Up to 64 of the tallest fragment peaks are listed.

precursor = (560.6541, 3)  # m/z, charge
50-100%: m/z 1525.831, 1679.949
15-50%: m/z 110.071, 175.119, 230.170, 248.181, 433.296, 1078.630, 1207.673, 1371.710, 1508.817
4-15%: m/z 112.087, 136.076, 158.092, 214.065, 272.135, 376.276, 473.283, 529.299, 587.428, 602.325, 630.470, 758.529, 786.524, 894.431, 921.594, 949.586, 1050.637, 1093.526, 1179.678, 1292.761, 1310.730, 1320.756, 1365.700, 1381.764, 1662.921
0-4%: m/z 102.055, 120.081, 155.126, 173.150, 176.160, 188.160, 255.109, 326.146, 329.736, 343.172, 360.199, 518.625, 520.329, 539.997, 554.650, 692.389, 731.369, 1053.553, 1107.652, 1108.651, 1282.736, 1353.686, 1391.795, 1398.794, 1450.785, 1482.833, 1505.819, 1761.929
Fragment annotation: 175.119: y1, 360.199: y3, 473.283: y4, 602.325: y5, 731.369: y6, 894.431: y7, 1093.526: y9, 587.428: b1, 329.736: b2++, 786.524: b3, 949.586: b4, 1078.630: b5, 1207.673: b6, 1320.756: b7, 1391.795: b8, 158.092: y1-NH3, 272.135: y2-NH3, 343.172: y3-NH3, 630.470: a2, 758.529: a3, 921.594: a4, 1050.637: a5, 1179.678: a6, 1292.761: a7, 554.650: prec-H2O+++, 1679.949: prec, 102.055: Imm-E, 112.087: Imm-R-NH3, 136.076: Imm-Y, 230.170: intact tag
Candidate: [TMT6plex]-K[TMT6plex]AQYEEIANR
Conf.: almost certain
Calculated mass: 1678.9408 Da
Matched intensity: 53%
Cleavages seen: 9 of 9
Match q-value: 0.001
Neutral mass: 1678.940 Da
Specificity: one end was not made by the enzyme

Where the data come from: Species of origin: Homo sapiens. Experimental condition: material: esophageal biopsy; multiplexed: Barrett's esophagus, paired adjacent normal and non-Barrett's control biopsies. Enzyme used for proteolysis: trypsin. The instrument in this experiment was Q Exactive HF-X. Peaks come from MaxQuant's processed lists, in which most multiply charged fragments are given as 1+.